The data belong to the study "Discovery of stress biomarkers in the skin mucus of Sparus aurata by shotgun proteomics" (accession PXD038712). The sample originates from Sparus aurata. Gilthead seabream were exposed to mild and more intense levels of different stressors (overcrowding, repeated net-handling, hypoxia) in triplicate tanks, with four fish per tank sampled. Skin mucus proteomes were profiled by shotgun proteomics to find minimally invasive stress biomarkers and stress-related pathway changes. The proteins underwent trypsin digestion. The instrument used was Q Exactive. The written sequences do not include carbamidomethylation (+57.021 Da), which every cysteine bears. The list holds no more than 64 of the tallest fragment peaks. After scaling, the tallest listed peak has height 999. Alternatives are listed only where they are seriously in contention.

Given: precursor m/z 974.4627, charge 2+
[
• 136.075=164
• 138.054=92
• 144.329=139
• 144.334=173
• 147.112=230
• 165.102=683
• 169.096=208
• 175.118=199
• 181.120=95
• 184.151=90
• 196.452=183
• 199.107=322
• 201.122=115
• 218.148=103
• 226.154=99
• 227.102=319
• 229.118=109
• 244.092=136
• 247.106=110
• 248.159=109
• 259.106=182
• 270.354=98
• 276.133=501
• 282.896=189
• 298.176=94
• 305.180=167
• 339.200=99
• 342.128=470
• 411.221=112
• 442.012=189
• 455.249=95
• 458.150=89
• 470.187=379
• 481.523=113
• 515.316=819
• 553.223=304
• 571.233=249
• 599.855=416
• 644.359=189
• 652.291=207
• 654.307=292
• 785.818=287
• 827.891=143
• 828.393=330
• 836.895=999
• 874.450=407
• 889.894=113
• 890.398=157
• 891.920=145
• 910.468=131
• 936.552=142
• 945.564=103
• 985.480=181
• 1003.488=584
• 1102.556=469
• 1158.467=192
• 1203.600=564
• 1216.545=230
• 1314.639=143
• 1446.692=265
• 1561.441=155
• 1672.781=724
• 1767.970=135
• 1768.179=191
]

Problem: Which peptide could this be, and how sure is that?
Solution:
1) FQPEDQTVETEEPLSAK	0.99

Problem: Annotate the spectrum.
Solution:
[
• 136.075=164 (unknown)
• 138.054=92 (unknown)
• 144.329=139 (unknown)
• 144.334=173 (unknown)
• 147.112=230 (y1)
• 165.102=683 (unknown)
• 169.096=208 (unknown)
• 175.118=199 (unknown)
• 181.120=95 (unknown)
• 184.151=90 (unknown)
• 196.452=183 (unknown)
• 199.107=322 (internal PE-CO)
• 201.122=115 (y2-NH3)
• 218.148=103 (y2)
• 226.154=99 (unknown)
• 227.102=319 (internal PE)
• 229.118=109 (internal VE)
• 244.092=136 (internal DQ)
• 247.106=110 (unknown)
• 248.159=109 (unknown)
• 259.106=182 (b2-NH3)
• 270.354=98 (unknown)
• 276.133=501 (b2)
• 282.896=189 (unknown)
• 298.176=94 (internal PLS)
• 305.180=167 (y3)
• 339.200=99 (unknown)
• 342.128=470 (internal PED)
• 411.221=112 (unknown)
• 442.012=189 (unknown)
• 455.249=95 (unknown)
• 458.150=89 (unknown)
• 470.187=379 (internal QPED)
• 481.523=113 (unknown)
• 515.316=819 (y5)
• 553.223=304 (unknown)
• 571.233=249 (internal PEDQT)
• 599.855=416 (unknown)
• 644.359=189 (y6)
• 652.291=207 (unknown)
• 654.307=292 (unknown)
• 785.818=287 (unknown)
• 827.891=143 (y15-H2O²⁺)
• 828.393=330 (unknown)
• 836.895=999 (y15²⁺)
• 874.450=407 (y8)
• 889.894=113 (unknown)
• 890.398=157 (unknown)
• 891.920=145 (y16-H2O²⁺)
• 910.468=131 (unknown)
• 936.552=142 (unknown)
• 945.564=103 (unknown)
• 985.480=181 (y9-H2O)
• 1003.488=584 (y9)
• 1102.556=469 (y10)
• 1158.467=192 (unknown)
• 1203.600=564 (y11)
• 1216.545=230 (unknown)
• 1314.639=143 (y12-NH3)
• 1446.692=265 (y13)
• 1561.441=155 (unknown)
• 1672.781=724 (y15)
• 1767.970=135 (unknown)
• 1768.179=191 (unknown)
]

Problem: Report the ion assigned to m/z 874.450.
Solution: m/z 874.450 is y8: the last 8 residues (TEEPLSAK), charge 1+.